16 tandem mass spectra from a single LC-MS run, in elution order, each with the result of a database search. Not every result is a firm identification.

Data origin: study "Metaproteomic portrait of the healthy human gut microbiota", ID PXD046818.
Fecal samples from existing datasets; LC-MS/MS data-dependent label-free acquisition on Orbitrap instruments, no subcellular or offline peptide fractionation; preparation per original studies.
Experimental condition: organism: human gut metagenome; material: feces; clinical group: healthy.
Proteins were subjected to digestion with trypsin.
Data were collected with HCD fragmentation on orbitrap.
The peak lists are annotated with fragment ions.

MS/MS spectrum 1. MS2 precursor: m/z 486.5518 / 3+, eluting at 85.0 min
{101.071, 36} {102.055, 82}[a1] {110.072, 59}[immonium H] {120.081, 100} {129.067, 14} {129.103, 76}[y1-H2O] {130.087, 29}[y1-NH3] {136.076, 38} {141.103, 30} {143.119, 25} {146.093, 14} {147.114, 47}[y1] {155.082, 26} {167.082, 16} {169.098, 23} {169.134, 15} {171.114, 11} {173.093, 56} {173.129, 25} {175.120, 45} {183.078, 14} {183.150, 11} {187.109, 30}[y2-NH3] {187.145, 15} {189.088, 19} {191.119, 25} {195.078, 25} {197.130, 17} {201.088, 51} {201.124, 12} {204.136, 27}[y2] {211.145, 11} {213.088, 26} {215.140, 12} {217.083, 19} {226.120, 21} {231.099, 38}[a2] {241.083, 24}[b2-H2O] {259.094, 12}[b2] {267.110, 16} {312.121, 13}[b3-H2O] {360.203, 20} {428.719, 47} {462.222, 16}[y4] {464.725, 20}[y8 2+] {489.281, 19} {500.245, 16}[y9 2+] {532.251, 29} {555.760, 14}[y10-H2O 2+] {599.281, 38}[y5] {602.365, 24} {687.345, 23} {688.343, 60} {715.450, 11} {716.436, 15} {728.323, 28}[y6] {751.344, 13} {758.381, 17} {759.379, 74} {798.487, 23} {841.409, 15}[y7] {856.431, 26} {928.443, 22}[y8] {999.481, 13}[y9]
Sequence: EEAEASLEHEEGK
Probability: 0.99
Other candidates: none in contention
Modifications: none | Observed mass: 1456.634 Da | Termini: one end was not made by the enzyme | Order not fixed by the main ion series: A3-E4

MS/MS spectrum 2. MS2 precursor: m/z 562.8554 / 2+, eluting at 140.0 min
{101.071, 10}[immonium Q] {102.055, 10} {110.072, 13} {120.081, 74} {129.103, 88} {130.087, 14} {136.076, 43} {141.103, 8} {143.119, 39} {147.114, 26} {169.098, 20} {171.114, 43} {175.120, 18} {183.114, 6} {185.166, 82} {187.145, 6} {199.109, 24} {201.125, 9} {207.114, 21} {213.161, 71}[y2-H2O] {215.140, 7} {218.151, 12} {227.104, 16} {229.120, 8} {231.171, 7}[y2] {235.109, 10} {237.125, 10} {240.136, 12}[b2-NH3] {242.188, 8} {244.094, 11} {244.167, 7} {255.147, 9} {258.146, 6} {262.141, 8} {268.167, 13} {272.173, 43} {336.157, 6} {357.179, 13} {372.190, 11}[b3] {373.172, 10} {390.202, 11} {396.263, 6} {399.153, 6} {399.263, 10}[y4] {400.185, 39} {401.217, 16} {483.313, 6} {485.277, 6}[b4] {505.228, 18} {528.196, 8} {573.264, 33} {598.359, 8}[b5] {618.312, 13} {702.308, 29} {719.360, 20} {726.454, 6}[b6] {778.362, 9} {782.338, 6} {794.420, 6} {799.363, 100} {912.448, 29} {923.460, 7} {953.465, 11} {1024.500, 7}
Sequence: KQDILKPAVI
Probability: 0.70
Other candidates: none in contention
Observed mass: 1123.696 Da

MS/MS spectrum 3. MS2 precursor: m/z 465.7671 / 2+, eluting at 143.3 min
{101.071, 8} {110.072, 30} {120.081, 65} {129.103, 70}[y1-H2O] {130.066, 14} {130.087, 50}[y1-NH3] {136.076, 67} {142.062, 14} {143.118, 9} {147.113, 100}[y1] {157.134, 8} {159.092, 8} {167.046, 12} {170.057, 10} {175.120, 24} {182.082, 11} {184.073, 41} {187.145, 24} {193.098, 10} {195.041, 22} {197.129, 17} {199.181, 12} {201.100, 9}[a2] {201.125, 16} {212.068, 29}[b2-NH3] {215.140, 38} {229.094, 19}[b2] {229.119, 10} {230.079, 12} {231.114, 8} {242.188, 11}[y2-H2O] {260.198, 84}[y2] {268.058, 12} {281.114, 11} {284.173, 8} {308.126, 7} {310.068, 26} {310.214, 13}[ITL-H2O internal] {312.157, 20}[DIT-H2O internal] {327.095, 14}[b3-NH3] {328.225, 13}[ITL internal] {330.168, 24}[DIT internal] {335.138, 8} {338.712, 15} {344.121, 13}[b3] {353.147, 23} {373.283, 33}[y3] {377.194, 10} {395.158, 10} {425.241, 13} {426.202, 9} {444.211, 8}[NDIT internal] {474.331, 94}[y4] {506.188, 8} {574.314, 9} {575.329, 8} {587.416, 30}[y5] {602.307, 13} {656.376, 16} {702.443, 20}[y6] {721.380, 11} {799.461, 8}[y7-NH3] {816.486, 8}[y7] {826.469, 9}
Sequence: NNDITLLK
Probability: 0.99
Other candidates: none in contention
Modifications: none | Observed mass: 929.520 Da | Termini: one end was not made by the enzyme | Order not fixed by the main ion series: none

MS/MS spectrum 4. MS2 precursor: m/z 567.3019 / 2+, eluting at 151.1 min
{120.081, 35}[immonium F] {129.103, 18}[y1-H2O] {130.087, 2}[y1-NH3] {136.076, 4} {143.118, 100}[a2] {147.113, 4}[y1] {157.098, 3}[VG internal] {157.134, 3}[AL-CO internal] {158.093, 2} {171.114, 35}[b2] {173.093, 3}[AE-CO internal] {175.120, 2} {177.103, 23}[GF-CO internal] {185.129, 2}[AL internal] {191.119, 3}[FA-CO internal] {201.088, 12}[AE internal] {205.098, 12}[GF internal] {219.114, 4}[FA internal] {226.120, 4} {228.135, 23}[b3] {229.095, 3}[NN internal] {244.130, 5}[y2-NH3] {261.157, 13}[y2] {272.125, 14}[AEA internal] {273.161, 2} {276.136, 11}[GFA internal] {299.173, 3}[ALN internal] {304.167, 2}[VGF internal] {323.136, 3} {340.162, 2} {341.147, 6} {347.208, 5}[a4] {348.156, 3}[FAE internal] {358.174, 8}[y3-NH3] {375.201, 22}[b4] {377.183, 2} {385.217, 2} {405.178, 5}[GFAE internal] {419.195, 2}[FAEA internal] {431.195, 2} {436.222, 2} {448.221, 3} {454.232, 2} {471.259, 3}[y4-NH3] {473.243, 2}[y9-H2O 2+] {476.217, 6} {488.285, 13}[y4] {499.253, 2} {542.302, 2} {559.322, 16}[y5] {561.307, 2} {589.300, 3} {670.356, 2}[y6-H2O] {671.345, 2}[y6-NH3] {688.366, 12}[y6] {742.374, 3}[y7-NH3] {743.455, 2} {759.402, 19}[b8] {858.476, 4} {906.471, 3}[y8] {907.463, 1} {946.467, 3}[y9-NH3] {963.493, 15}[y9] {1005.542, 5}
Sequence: AVGFAEALNNK
Probability: 0.99
Other candidates: none in contention
Modifications: none | Observed mass: 1132.589 Da | Termini: one end was not made by the enzyme | Order not fixed by the main ion series: A1-V2

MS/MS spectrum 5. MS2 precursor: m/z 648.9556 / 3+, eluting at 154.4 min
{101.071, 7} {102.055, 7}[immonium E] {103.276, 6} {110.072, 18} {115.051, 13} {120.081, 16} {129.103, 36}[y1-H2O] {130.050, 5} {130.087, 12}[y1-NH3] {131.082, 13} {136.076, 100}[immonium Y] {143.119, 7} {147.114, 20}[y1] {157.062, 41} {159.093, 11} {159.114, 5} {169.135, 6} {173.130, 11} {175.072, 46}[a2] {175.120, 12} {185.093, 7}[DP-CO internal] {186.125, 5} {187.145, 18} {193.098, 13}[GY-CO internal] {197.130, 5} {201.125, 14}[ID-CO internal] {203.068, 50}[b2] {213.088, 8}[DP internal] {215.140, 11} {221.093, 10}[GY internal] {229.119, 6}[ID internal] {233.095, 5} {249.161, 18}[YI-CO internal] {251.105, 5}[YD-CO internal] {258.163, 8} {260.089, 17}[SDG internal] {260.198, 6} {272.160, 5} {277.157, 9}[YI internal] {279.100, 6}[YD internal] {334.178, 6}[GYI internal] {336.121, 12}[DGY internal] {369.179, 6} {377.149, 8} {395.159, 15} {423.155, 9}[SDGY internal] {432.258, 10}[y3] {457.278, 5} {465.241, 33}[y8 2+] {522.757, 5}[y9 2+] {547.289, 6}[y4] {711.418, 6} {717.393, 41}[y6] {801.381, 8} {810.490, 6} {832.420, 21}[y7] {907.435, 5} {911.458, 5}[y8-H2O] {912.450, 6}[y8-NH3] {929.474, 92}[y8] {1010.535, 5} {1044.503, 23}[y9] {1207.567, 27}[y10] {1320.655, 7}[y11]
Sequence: SDSDGYIYDPDGIDREK
Probability: 0.99
Other candidates: none in contention
Modifications: none | Observed mass: 1943.845 Da | Termini: one end was not made by the enzyme | Order not fixed by the main ion series: S1-D2, S3-Y6, G12-I13, R15-E16

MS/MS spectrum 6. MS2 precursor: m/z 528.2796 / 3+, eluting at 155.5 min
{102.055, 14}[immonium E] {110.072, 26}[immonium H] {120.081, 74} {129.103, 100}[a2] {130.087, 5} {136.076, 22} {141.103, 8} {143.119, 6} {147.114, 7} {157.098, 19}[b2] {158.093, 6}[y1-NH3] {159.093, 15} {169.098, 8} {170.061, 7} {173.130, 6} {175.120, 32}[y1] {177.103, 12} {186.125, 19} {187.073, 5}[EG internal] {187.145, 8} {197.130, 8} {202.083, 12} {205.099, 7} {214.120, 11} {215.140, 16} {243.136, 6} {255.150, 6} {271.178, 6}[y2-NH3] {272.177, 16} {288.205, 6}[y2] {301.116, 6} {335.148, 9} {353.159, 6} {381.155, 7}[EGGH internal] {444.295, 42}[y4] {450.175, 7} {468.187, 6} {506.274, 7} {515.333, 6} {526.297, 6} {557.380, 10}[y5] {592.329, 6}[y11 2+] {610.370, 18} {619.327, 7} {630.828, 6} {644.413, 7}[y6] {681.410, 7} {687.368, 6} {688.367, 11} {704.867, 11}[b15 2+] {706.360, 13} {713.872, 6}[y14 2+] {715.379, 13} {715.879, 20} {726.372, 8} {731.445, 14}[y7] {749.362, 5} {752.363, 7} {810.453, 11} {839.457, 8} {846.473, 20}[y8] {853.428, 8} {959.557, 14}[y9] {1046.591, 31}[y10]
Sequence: GVEGGHSIDSSLGVLR
Probability: 0.99
Other candidates: none in contention
Modifications: none | Observed mass: 1581.817 Da | Termini: one end was not made by the enzyme | Order not fixed by the main ion series: G1-V2, E3-G5, G13-V14

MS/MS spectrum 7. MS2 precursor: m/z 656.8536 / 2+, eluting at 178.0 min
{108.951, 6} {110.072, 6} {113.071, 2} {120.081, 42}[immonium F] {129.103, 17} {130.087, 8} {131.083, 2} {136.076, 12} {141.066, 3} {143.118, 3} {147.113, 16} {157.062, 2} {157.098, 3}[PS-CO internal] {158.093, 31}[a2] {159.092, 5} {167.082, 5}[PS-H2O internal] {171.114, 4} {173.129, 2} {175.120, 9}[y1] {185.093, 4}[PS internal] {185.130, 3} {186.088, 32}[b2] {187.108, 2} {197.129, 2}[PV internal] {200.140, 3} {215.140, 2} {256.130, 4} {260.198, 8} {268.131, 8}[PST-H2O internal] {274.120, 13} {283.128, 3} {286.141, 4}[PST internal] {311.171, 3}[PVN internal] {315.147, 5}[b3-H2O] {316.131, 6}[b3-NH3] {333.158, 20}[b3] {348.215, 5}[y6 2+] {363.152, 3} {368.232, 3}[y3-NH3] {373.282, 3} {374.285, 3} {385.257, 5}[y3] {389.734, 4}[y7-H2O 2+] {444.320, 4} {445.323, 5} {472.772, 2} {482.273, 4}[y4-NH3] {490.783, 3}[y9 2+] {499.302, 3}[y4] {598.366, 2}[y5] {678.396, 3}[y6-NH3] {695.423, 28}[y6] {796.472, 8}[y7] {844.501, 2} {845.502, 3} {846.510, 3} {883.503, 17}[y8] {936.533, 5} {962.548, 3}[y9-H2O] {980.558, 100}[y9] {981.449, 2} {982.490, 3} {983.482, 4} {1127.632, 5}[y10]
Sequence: NAFPSTPVNPLR
Probability: 0.99
Other candidates: none in contention
Modifications: none | Observed mass: 1311.693 Da | Termini: one end was not made by the enzyme | Order not fixed by the main ion series: N1-A2, P10-L11

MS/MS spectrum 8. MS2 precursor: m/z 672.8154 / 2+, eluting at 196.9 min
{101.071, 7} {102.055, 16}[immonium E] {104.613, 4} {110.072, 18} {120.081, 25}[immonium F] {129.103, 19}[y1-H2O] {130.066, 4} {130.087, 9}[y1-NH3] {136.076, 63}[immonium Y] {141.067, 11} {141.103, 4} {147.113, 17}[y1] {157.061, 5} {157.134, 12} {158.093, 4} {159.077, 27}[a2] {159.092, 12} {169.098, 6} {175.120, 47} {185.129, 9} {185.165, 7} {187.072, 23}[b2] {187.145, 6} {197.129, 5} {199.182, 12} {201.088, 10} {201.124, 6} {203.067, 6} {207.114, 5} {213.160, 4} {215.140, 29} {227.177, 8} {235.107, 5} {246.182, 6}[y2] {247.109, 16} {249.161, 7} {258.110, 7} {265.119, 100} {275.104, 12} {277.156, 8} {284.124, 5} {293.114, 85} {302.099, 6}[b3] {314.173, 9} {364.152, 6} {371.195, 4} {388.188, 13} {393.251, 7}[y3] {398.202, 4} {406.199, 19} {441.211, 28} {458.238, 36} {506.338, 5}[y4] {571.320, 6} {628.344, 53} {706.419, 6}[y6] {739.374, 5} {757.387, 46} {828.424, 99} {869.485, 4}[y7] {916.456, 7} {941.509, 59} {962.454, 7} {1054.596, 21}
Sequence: GEDSSYAELFVK
Probability: 0.90
Other candidates: none in contention
Modifications: none | Observed mass: 1343.616 Da | Termini: one end was not made by the enzyme | Order not fixed by the main ion series: G1-E2, A7-E8

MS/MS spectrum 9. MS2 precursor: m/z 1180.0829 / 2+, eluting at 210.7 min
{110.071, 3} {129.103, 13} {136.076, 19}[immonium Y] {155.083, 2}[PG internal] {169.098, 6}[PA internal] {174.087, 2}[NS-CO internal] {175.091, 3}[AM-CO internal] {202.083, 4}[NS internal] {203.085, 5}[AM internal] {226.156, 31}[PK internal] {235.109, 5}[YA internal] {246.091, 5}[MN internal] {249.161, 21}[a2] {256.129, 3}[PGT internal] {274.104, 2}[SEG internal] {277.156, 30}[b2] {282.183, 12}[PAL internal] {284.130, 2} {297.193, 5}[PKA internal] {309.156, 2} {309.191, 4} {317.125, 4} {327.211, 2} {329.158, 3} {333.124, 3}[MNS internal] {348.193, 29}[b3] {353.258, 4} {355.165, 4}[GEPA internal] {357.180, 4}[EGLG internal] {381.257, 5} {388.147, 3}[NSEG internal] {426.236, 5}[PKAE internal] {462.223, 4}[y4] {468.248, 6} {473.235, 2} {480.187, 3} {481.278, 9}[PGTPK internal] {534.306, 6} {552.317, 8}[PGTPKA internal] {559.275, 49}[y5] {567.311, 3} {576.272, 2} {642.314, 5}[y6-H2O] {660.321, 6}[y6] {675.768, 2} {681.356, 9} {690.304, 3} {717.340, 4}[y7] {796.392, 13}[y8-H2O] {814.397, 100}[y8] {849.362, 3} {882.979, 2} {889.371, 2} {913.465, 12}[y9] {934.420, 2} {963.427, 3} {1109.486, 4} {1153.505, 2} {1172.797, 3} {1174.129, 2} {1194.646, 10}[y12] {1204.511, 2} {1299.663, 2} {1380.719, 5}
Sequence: IYAMNSEGLGEPALVPGTPKAED
Probability: 0.90
Other candidates: none in contention
Modifications: none | Observed mass: 2358.151 Da | Termini: one end was not made by the enzyme | Order not fixed by the main ion series: I1-Y2, M4-E11, P12-L14, K20-D23

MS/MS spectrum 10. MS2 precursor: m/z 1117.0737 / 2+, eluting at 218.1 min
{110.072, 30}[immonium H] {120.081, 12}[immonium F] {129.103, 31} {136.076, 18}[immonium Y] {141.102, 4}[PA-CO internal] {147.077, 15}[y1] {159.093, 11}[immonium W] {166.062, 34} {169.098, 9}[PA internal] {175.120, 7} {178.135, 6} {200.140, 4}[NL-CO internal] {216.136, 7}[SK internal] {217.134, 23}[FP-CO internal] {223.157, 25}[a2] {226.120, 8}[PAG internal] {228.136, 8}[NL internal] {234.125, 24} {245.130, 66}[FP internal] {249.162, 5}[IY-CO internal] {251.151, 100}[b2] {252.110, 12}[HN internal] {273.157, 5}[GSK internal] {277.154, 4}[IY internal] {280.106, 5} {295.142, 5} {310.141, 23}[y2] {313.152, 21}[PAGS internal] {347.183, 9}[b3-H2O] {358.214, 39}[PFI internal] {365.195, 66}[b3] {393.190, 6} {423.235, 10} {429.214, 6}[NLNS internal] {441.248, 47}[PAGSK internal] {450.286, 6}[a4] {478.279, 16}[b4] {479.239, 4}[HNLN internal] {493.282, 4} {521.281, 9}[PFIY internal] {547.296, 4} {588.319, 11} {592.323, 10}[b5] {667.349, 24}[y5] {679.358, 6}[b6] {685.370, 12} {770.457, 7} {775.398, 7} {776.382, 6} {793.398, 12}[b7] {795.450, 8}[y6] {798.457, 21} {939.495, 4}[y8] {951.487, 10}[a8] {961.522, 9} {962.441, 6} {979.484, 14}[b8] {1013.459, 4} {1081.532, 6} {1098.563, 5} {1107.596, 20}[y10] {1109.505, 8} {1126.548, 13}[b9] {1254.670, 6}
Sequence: LHNLNSNWFPAGSKPFIYQ
Probability: 0.99
Other candidates: none in contention
Modifications: none | Observed mass: 2232.133 Da | Termini: one end was not made by the enzyme | Order not fixed by the main ion series: L1-H2, P10-A11, G12-S13, P15-I17

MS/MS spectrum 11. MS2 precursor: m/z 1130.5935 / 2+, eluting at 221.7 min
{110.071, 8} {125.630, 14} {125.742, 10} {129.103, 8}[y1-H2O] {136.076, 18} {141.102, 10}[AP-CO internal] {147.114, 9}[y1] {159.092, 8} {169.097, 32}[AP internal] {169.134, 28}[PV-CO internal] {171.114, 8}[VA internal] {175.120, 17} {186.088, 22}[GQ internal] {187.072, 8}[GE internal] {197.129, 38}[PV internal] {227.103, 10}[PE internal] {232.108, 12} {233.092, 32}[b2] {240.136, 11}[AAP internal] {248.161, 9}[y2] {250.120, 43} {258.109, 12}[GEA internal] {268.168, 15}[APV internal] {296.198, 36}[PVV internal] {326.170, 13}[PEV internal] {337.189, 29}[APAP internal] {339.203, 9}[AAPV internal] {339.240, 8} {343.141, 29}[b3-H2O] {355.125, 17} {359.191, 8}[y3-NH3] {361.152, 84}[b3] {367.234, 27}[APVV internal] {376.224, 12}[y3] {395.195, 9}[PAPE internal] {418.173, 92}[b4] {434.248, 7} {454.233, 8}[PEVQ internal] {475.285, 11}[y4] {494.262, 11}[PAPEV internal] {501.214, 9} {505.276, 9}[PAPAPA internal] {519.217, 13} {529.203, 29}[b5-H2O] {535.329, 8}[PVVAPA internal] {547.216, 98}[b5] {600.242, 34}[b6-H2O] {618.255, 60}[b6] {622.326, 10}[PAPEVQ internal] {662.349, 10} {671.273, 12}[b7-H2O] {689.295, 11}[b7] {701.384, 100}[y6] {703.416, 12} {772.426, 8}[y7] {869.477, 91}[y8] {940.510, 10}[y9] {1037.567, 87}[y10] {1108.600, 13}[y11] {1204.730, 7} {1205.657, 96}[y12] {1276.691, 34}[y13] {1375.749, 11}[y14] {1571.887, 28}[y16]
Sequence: [+27.9949]-FGQGEAAPVVAPAPAPAPEVQTK
Probability: 0.90
Other candidates: none in contention
Modifications: formylation on the N-terminus | Observed mass: 2259.172 Da | Order not fixed by the main ion series: F1-G2, P8-V9, P18-E19

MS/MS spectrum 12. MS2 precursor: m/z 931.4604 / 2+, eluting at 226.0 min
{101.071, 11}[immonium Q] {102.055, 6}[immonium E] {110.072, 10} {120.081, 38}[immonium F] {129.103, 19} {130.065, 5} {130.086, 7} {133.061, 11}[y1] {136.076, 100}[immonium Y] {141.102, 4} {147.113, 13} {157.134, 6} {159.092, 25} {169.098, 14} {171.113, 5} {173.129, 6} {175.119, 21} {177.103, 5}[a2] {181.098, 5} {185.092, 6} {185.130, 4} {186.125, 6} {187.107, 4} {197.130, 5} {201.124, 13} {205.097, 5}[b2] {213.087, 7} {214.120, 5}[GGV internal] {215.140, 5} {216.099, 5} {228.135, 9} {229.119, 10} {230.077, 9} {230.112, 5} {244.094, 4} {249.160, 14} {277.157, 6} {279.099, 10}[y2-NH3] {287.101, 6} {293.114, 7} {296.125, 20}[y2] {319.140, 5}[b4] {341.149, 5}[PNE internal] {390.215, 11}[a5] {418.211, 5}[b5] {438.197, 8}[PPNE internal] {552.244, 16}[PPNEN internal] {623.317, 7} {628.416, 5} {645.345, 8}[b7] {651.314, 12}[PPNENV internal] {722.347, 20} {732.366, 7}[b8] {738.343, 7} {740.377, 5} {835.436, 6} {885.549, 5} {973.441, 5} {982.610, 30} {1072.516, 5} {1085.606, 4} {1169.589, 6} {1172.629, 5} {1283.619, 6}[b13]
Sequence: GFGGVQVSPPNENVAIYN
Probability: 0.85
Other candidates: none in contention
Modifications: none | Observed mass: 1860.906 Da | Termini: one end was not made by the enzyme | Order not fixed by the main ion series: G1-F2, Q6-V7, P9-N13, V14-I16

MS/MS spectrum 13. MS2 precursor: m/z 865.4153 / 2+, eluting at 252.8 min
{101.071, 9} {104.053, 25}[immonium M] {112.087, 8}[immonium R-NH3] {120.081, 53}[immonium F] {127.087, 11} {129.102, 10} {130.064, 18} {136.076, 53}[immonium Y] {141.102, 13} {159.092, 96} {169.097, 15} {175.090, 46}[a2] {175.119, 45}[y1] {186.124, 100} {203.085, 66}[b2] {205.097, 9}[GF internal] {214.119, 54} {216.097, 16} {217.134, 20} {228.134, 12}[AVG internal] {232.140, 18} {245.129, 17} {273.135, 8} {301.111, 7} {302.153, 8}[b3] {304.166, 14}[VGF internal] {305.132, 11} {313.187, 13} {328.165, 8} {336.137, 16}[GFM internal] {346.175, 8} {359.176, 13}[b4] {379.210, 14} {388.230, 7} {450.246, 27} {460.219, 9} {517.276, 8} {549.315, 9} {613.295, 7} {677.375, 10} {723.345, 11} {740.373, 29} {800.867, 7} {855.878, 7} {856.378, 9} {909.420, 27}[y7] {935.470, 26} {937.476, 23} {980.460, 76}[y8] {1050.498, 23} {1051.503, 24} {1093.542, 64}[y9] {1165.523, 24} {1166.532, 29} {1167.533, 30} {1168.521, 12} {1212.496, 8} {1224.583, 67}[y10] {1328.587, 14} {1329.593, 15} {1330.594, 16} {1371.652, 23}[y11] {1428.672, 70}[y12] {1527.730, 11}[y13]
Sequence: MAVGFMLAH[+15.9949]P[+15.9949]YGFTR
Probability: 0.40
Other candidates: none in contention
Observed mass: 1728.816 Da

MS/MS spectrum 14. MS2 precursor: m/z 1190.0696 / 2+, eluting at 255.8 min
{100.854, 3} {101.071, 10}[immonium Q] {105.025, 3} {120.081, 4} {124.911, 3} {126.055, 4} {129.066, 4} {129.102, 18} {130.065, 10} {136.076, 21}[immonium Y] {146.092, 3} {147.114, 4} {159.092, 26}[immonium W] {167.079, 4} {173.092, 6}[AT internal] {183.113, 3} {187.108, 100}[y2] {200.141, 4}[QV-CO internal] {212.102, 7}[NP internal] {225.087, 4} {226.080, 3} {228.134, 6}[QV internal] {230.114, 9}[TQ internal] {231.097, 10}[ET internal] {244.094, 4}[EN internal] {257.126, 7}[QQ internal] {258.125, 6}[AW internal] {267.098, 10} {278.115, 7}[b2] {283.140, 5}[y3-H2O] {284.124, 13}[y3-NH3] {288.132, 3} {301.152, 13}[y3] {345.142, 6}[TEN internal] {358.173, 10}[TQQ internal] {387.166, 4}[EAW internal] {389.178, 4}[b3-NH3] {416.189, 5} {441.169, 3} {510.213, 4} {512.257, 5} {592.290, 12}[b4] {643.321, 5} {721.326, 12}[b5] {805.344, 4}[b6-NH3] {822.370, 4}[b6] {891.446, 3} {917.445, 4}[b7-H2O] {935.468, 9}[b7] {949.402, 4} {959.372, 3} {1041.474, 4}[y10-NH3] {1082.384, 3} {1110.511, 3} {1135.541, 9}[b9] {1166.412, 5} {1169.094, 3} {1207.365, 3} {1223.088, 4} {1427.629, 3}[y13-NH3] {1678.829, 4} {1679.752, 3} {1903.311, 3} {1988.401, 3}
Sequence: YNKWETIEAWTQQVATENPA
Probability: 0.90
Other candidates: none in contention
Modifications: none | Observed mass: 2378.125 Da | Termini: one end was not made by the enzyme | Order not fixed by the main ion series: Y1-N2, K3-W4, E8-A9, W10-E17, P19-A20

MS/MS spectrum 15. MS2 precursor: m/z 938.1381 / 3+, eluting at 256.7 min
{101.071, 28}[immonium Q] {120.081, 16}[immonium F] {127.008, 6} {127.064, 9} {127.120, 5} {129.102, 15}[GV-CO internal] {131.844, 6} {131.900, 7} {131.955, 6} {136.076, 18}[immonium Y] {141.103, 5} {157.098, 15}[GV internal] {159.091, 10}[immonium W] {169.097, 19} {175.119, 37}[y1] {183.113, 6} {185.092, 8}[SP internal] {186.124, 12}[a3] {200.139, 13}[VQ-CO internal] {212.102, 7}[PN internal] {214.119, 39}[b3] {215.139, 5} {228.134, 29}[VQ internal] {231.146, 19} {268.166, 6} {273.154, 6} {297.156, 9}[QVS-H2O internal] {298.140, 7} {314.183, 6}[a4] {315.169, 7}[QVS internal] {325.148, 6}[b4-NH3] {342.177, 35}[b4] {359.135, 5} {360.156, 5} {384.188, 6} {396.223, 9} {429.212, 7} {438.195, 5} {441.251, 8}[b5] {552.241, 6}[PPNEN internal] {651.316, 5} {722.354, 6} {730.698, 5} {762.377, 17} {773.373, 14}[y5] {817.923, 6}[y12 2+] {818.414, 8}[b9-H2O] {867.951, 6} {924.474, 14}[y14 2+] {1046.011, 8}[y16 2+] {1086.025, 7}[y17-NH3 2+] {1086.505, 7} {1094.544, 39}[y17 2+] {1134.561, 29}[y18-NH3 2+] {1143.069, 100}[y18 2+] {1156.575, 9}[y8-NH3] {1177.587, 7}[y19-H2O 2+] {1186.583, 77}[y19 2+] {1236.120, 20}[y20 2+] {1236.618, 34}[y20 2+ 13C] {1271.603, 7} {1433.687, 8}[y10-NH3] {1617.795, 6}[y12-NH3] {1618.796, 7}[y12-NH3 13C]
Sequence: GGVQVSPPNENVAIYNPFRPWWER
Probability: 0.90
Other candidates: none in contention
Modifications: none | Observed mass: 2811.392 Da | Termini: one end was not made by the enzyme | Order not fixed by the main ion series: G1-V3, N9-E10, N11-V12, A13-R19, P20-E23

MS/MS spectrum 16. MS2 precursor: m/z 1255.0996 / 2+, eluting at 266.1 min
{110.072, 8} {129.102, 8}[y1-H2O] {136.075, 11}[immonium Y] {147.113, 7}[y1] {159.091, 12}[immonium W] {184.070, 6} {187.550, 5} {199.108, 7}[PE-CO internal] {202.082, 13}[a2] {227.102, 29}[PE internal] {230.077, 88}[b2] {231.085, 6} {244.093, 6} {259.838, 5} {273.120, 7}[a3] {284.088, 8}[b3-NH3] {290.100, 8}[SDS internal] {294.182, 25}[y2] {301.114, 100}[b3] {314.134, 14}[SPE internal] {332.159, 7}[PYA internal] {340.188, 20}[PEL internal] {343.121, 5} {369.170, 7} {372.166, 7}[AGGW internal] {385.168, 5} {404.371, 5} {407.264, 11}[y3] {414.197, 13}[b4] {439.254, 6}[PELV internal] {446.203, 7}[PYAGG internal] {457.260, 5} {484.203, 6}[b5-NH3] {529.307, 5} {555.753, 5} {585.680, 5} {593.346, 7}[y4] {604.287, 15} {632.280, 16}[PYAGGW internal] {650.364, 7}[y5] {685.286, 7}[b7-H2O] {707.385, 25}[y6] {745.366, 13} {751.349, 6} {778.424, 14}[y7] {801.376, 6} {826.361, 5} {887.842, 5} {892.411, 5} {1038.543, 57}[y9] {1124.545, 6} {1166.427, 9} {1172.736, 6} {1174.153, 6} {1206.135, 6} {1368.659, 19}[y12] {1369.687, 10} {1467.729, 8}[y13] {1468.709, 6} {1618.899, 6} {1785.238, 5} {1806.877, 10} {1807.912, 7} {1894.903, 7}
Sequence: NDALSDSPELVNSEPYAGGWIFK
Probability: 0.99
Other candidates: none in contention
Modifications: none | Observed mass: 2508.185 Da | Termini: one end was not made by the enzyme | Order not fixed by the main ion series: N1-D2, S5-L10, N12-E14, P15-Y16